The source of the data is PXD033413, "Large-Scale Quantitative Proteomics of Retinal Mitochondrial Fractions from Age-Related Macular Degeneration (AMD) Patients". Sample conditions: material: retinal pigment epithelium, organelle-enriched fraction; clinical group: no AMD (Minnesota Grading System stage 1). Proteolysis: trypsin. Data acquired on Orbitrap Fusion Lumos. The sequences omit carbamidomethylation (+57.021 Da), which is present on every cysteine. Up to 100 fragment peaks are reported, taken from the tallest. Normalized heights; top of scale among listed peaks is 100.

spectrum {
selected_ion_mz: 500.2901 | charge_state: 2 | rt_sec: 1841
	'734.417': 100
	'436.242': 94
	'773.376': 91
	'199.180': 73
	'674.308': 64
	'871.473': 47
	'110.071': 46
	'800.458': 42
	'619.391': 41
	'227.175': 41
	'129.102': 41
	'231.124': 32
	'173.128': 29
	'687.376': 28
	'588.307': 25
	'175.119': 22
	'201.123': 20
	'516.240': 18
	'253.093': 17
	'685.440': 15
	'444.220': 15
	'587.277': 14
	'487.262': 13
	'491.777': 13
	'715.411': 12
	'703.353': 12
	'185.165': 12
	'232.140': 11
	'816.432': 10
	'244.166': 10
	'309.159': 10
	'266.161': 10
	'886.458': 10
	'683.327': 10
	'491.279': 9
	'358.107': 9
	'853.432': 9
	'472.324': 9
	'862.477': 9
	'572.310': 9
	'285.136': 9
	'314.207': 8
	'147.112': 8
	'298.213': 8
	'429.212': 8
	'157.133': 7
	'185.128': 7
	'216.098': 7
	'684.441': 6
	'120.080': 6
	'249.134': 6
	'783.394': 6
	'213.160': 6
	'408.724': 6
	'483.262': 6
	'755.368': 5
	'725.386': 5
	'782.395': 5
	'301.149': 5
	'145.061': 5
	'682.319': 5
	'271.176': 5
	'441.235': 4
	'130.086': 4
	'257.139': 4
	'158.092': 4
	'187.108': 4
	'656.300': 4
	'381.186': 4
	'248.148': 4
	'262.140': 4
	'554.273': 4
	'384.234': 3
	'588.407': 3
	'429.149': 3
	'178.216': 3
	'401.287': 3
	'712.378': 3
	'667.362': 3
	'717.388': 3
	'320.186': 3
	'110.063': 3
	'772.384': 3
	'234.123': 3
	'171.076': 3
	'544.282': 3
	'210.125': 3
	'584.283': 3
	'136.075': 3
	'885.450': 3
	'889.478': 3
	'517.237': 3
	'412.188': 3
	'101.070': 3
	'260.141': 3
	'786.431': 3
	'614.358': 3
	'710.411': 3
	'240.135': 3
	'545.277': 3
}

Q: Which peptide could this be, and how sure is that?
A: KHDFAIIR (prob. 99%)

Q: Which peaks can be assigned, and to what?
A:
m/z 734.417: y6
m/z 436.242: y7^2
m/z 871.473: y7
m/z 110.071: imm. H
m/z 619.391: y5
m/z 175.119: y1
m/z 491.777: precursor-NH3^2
m/z 266.161: b2
m/z 491.279: precursor-H2O^2
m/z 472.324: y4
m/z 298.213: internal AII
m/z 120.080: imm. F
m/z 249.134: b2-NH3
m/z 271.176: y2-NH3
m/z 158.092: y1-NH3
m/z 381.186: b3
m/z 248.148: b2-H2O
m/z 401.287: y3
m/z 712.378: b6
m/z 717.388: y6-NH3

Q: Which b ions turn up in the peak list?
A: b2, b3 and b6.

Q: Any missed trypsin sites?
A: The count is 1, after K1.

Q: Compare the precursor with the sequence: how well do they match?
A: From the calculated m/z, 500.2904, an error of -0.5 ppm follows.